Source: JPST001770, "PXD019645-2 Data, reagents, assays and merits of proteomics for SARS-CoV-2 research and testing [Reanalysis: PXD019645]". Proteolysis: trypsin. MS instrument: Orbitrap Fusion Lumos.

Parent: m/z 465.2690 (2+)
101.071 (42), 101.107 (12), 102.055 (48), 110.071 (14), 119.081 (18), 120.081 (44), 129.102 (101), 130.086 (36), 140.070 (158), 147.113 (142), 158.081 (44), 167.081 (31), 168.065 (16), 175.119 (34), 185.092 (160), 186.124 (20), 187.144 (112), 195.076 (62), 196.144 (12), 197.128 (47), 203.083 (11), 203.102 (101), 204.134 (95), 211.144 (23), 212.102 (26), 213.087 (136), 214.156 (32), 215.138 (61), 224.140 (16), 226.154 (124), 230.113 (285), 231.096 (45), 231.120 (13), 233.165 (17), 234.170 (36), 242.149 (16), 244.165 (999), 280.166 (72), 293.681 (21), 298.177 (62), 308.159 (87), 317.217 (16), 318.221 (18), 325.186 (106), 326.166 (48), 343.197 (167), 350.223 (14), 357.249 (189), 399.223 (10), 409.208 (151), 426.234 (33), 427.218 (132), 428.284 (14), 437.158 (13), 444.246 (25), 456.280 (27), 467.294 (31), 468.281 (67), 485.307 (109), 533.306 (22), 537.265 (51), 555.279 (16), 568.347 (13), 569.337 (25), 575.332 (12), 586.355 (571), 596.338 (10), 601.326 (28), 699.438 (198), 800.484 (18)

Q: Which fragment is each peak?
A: 147.113: y1 +K; 244.165: y2 +P; 357.249: y3 +I; 485.307: y4 +Q; 586.355: y5 +T; 293.681: y5(2+); 699.438: y6 +I; 350.223: y6(2+); 800.484: y7 +T; 231.096: b2 +ET; 129.102: y1-18; 130.086: y1-17; 226.154: y2-18; 467.294: y4-18; 468.281: y4-17; 568.347: y5-18; 213.087: b2-18; 427.218: b4-18; 555.279: b5-18; 102.055: a1; 203.102: a2; 187.144: TI-28 internal; 197.128: TI-18 internal; 211.144: IP internal; 212.102: TQ-18 internal; 214.156: QI-28 internal; 215.138: TI internal; 230.113: TQ internal; 242.149: QI internal; 325.186: ITQ-18 internal; 343.197: ITQ internal; 444.246: TITQ internal; 456.280: ITQI internal; 101.071: immonium Q; 101.107: immonium K

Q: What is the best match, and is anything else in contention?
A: ETITQIPK, high

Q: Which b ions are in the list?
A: b2.

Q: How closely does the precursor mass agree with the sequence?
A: Calculated m/z: 465.2687; error: +0.5 ppm.